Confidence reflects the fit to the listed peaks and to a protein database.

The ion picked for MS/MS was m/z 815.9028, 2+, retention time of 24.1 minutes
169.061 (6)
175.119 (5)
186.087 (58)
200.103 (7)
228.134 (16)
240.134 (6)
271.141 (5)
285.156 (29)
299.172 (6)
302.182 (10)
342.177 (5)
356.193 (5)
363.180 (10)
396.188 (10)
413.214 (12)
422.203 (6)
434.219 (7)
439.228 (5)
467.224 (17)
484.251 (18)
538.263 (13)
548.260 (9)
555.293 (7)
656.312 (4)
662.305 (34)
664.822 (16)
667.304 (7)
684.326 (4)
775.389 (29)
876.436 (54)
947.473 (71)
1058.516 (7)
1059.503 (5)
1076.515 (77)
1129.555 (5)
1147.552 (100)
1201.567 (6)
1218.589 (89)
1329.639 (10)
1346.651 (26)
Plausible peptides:
1) ANVQAAEATLNNAGMR | confident
Mods: none; Chemical formula: C65H111N23O24S; Share of listed intensity explained: 92%; Organism: Akkermansia muciniphila; Order taken from the database: A1-N2, G14-M15
Annotation:
  169.06 b2-NH3
  175.12 y1
  186.09 b2
  200.10 int(QA)
  228.13 int(VQ)
  271.14 int(QAA)
  285.16 b3
  299.17 int(VQA)
  342.18 int(NVQ)
  363.18 y3
  396.19 b4-NH3
  413.21 b4
  434.22 y4
  467.22 b5-NH3
  484.25 b5
  538.26 b6-NH3
  548.26 y5
  555.29 b6
  662.31 y6
  664.82 y13-H2O++
  667.30 b7-NH3
  684.33 b7
  775.39 y7
  876.44 y8
  947.47 y9
  1076.52 y10
  1147.55 y11
  1201.57 y12-NH3
  1218.59 y12
  1346.65 y13

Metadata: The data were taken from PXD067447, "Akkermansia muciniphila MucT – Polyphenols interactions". Sample source (organism): Akkermansia muciniphila ATCC BAA-835. Digestion: trypsin. Acquisition details: instrument Orbitrap Exploris 480, fragmentation HCD.